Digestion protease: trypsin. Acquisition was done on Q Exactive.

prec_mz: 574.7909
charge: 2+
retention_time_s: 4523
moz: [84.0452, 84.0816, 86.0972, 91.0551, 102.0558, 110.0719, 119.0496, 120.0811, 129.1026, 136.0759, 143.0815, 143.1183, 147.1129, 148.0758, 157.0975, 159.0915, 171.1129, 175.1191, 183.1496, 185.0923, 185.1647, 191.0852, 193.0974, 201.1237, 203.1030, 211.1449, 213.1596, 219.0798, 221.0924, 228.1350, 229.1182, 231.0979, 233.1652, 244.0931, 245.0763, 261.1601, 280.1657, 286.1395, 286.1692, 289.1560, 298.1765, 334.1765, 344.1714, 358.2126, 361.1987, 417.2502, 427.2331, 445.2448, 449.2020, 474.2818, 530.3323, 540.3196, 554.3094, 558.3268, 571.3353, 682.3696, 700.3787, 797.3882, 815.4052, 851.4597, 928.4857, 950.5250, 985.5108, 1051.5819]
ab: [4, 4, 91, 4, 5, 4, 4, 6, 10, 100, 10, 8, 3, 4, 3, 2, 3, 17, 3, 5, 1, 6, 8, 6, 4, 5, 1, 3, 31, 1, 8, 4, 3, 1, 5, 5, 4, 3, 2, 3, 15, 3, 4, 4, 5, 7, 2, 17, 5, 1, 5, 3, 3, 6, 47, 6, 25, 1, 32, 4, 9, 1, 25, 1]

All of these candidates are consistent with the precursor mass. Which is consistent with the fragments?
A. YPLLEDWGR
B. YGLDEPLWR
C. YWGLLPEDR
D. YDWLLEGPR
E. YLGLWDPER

The answer is B. Count the b and y ions that match: 2 for A, 12 for B, 2 for C, 3 for D and 4 for E.

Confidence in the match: 99%
Interpreted peaks:
136.0759  imm Y
86.0972  imm L/I
571.3353  y4
815.4052  y6
221.0924  b2
985.5108  y8
700.3787  y5
175.1191  y1
928.4857  y7
229.1182  internal LD
143.1183  internal GL-CO
193.0974  a2
201.1237  internal LD-CO
682.3696  y5-H2O
211.1449  internal PL
361.1987  y2
245.0763  internal DE
102.0558  imm E
449.2020  b4
84.0452  imm E-H2O
344.1714  y2-NH3
334.1765  b3
171.1129  internal GL
286.1395  internal GLD
554.3094  y4-NH3
183.1496  internal PL-CO
159.0915  imm W
286.1692  y4++
474.2818  y3
797.3882  y6-H2O